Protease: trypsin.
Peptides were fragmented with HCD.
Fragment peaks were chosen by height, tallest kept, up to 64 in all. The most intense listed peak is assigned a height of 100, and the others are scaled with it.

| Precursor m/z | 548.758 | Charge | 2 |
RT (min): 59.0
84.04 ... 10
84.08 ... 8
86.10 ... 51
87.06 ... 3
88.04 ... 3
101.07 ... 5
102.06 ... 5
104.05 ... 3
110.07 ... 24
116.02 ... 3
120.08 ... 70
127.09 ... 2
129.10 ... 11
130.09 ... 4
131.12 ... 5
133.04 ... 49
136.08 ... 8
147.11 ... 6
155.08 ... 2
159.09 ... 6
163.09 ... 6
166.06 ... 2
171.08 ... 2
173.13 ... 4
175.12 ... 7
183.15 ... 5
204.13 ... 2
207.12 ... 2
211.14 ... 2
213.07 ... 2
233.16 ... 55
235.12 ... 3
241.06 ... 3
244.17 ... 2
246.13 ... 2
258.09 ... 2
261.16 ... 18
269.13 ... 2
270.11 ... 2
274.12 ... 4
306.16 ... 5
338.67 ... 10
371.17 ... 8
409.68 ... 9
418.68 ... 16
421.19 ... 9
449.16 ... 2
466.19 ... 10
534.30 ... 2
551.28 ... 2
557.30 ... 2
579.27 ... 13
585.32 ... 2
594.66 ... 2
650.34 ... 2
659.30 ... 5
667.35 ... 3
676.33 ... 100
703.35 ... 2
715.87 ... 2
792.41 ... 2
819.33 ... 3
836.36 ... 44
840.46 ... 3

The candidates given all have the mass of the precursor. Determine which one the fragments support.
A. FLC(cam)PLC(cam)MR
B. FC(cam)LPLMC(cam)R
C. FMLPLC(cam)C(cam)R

Selected: A, FLC(cam)PLC(cam)MR. How many b and y ions does each candidate match? 10 for A, 6 for B and 1 for C.

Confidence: near certain, 99%
Assignments: Imm-L/I (86.10); Imm-M (104.05); Imm-F (120.08); Imm-C(cam) (133.04); y1 (175.12); int. PL-CO (183.15); int. PL (211.14); a2 (233.16); int. LC(cam)-CO (246.13); int. C(cam)P (258.09); b2 (261.16); int. LC(cam) (274.12); y2 (306.16); y5^2 (338.67); int. LC(cam)P (371.17); y6^2 (418.68); b3 (421.19); y3-NH3 (449.16); y3 (466.19); y4 (579.27); y5-NH3 (659.30); y5 (676.33); y6-NH3 (819.33); y6 (836.36)